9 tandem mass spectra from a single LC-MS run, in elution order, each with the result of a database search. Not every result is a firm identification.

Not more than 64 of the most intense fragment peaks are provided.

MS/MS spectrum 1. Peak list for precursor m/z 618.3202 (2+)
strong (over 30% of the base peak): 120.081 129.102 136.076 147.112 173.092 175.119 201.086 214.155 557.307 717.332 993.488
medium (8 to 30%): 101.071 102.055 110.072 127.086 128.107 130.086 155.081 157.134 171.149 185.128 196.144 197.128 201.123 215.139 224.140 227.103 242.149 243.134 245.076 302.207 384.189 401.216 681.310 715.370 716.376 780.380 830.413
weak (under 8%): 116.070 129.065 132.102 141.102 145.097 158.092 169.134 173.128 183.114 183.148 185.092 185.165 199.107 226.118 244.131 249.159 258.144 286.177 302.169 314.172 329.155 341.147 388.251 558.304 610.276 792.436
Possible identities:
* QLYLC[Carbamidomethyl]GVPER via the M+1 peak, probability 0.99
Matched peaks: 101.071 a1 | 102.055 immonium E | 136.076 immonium Y | 158.092 y1-NH3 | 175.119 y1 | 214.155 a2 | 224.140 b2-H2O | 242.149 b2 | 384.189 y3-NH3 | 401.216 y3 | 557.307 y5 | 717.332 y6 | 830.413 y7 | 993.488 y8

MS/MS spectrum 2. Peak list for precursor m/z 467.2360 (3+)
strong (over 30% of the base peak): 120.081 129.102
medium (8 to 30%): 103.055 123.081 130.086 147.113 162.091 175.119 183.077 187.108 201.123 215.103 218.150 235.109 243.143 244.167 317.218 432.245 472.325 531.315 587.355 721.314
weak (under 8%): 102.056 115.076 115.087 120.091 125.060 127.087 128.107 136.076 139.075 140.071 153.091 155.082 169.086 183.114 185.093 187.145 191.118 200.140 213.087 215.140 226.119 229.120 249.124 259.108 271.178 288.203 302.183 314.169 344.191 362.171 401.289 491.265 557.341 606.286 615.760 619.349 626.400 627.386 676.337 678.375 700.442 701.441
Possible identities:
* KNTFDDFVDVAK via the M+1 peak, probability 0.99
Matched peaks: 120.081 immonium F | 129.102 y1-H2O | 130.086 y1-NH3 | 147.113 y1 | 187.108 internal-VD-CO | 200.140 y2-H2O | 201.123 y2-NH3 | 215.103 internal-VD | 218.150 y2 | 226.119 b2-NH3 | 243.143 b2 | 249.124 internal-TF | 314.169 internal-VDV | 317.218 y3 | 344.191 b3 | 362.171 internal-DFV | 432.245 y4 | 491.265 b4 | 531.315 y5 | 606.286 b5 | 678.375 y6 | 721.314 b6

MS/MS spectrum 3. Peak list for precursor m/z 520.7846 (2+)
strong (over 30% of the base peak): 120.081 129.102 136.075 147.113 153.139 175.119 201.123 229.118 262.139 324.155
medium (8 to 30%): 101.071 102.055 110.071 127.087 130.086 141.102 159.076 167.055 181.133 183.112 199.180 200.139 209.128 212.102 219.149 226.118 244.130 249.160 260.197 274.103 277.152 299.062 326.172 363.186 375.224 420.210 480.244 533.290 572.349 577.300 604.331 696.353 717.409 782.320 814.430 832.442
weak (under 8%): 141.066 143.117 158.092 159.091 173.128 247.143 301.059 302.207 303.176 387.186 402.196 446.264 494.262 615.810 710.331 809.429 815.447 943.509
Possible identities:
* DLLYIGTDK via the M+3 peak, probability 0.99
Matched peaks: 129.102 y1-H2O | 130.086 y1-NH3 | 136.075 immonium Y | 147.113 y1 | 201.123 a2 | 229.118 b2 | 244.130 y2-H2O | 262.139 y2 | 274.103 internal-GTD | 363.186 y3 | 387.186 internal-IGTD | 402.196 y4-H2O | 420.210 y4 | 533.290 y5 | 696.353 y6 | 809.429 y7

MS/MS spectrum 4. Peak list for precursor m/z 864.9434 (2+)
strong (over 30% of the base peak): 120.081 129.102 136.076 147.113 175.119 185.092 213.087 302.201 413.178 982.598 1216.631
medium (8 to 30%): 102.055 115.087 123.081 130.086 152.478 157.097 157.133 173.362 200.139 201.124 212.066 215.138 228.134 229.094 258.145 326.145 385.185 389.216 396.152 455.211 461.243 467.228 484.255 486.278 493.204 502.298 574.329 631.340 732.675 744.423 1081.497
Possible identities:
* SPNNVETELIELNQK via the M+1 peak, probability 0.99
Matched peaks: 102.055 immonium E | 129.102 y1-H2O | 130.086 y1-NH3 | 147.113 y1 | 157.097 a2 | 185.092 b2 | 258.145 y2-NH3 | 326.145 internal-PNN | 385.185 a4 | 389.216 y3 | 396.152 b4-NH3 | 413.178 b4 | 502.298 y4 | 631.340 y5 | 744.423 y6 | 1216.631 y10

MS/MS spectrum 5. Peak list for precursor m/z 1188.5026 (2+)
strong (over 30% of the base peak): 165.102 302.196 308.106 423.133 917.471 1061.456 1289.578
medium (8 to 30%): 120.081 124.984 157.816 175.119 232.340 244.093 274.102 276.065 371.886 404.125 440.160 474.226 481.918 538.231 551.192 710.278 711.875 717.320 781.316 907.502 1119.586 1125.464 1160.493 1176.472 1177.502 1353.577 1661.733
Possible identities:
* FC[Carbamidomethyl]DQVSDAVLDAC[Carbamidomethyl]IAGDEM[Oxidation]SR via the M+1 peak, probability 0.90
Matched peaks: 120.081 immonium F | 175.119 y1 | 244.093 internal-AGD | 274.102 internal-SDA | 308.106 b2 | 404.125 internal-C[Carbamidomethyl]DQ | 423.133 b3 | 538.231 y4 | 551.192 b4 | 710.278 y6 | 717.320 y7-CH4SO | 781.316 y7 | 1125.464 y10 | 1289.578 y12-CH4SO | 1353.577 y12

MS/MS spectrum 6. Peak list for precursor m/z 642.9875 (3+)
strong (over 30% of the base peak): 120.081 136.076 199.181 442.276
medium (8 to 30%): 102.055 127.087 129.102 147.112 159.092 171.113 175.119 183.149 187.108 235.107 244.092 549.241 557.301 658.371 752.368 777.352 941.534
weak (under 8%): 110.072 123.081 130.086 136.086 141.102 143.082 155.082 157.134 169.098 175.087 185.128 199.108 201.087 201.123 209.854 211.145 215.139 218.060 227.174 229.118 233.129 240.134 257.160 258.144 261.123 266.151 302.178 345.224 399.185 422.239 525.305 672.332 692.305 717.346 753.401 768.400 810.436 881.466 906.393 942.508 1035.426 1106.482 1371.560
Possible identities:
* RNYDIDEEAINGLFQK via the M+2 peak, probability 0.85
Matched peaks: 102.055 immonium E | 120.081 immonium F | 129.102 y1-H2O | 130.086 y1-NH3 | 136.076 immonium Y | 147.112 y1 | 257.160 y2-H2O | 258.144 y2-NH3 | 422.239 y3 | 549.241 b4 | 777.352 b6 | 906.393 b7 | 1106.482 b9

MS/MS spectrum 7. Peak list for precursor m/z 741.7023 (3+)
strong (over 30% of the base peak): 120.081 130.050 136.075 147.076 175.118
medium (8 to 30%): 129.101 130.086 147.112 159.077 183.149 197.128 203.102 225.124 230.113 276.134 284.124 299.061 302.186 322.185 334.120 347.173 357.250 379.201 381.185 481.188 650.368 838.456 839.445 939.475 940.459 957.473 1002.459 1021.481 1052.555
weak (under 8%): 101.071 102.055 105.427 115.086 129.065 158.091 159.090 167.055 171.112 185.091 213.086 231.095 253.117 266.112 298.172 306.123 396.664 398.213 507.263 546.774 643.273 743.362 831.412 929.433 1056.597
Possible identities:
* TEPASEGSNPSILTSTSLAGFR via the M+1 peak, probability 0.85
Matched peaks: 102.055 immonium E | 120.081 immonium F | 158.091 y1-NH3 | 175.118 y1 | 203.102 a2 | 213.086 b2-H2O | 231.095 b2 | 276.134 internal-AGF | 298.172 internal-PSI | 322.185 y2 | 379.201 y3 | 650.368 y6 | 838.456 y8 | 939.475 y9 | 1052.555 y10

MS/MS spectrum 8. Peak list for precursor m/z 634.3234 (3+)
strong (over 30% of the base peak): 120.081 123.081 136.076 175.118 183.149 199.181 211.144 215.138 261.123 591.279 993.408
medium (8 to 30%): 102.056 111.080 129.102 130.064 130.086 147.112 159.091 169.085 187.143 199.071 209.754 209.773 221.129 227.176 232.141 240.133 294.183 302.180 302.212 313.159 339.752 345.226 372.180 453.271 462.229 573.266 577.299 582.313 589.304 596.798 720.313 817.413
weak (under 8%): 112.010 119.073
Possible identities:
* ILPLLEEVGSEEETEGR via the M+1 peak, probability 0.90
Matched peaks: 102.056 immonium E | 175.118 y1 | 199.181 a2 | 227.176 b2 | 232.141 y2 | 453.271 internal-PLLE | 462.229 y4 | 573.266 y5-H2O | 582.313 internal-PLLEE | 720.313 y6 | 993.408 y9

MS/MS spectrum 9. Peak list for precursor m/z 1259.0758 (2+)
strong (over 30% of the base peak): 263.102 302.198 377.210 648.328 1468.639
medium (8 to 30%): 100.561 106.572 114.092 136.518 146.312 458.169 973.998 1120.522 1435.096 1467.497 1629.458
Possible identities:
* DFIGDWTLVC[Carbamidomethyl]STATNADGVDTTR via the M+2 peak, probability 0.60
Matched peaks: 263.102 b2 | 377.210 y3 | 648.328 y6 | 1120.522 y11 | 1468.639 y14

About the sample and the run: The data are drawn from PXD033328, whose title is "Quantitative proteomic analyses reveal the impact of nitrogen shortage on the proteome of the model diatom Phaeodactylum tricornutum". Biological source: Phaeodactylum tricornutum. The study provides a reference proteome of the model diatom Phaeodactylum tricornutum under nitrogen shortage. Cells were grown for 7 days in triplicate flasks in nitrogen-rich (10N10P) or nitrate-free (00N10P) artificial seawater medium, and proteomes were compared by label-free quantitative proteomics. Sample details: strain: Pt1 CCMP2561; material: cells; time: 7 days. Enzyme: trypsin. Spectra were acquired by HCD fragmentation; the instrument was Q Exactive HF.